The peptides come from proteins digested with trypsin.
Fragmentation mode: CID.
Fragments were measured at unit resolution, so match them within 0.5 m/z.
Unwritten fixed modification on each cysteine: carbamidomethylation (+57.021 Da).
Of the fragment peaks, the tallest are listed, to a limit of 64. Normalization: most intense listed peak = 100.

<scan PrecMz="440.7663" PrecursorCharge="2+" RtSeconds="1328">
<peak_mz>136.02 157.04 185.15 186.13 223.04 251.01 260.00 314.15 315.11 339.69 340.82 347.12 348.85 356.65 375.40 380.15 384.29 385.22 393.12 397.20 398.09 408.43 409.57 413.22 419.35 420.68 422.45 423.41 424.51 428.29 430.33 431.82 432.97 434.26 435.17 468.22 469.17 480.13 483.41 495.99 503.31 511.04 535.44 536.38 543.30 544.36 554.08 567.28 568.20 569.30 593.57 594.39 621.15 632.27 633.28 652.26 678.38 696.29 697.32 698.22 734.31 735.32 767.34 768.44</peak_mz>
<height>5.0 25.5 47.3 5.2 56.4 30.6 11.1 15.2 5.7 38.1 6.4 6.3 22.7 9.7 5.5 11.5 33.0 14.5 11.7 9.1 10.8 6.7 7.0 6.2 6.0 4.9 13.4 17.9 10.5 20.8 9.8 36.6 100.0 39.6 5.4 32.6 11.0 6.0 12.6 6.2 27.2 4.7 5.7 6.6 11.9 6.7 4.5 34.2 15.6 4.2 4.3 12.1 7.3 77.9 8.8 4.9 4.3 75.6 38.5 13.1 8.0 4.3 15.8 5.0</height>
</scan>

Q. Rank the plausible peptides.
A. LAEVAHLK
Confidence: 0.99
Runners-up: none in contention

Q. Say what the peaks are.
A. 157.04 (a2), 185.15 (b2), 260.00 (y2), 314.15 (b3), 348.85 (y6²⁺), 380.15 (y3-NH3), 384.29 (y7²⁺), 397.20 (y3), 413.22 (b4), 431.82 (precursor-H2O²⁺), 468.22 (y4), 469.17 (y4+i), 567.28 (y5), 568.20 (y5+i), 621.15 (b6), 678.38 (y6-H2O), 696.29 (y6), 697.32 (y6+i), 734.31 (b7), 735.32 (b7+i), 767.34 (y7), 768.44 (y7+i)

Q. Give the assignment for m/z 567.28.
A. What appears at m/z 567.28 is y5, namely the last 5 residues (VAHLK), charge 1+.

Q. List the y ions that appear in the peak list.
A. y2, y3, y4, y5, y6 and y7.

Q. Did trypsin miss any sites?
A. It has none.

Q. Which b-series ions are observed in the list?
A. b2, b3, b4, b6 and b7.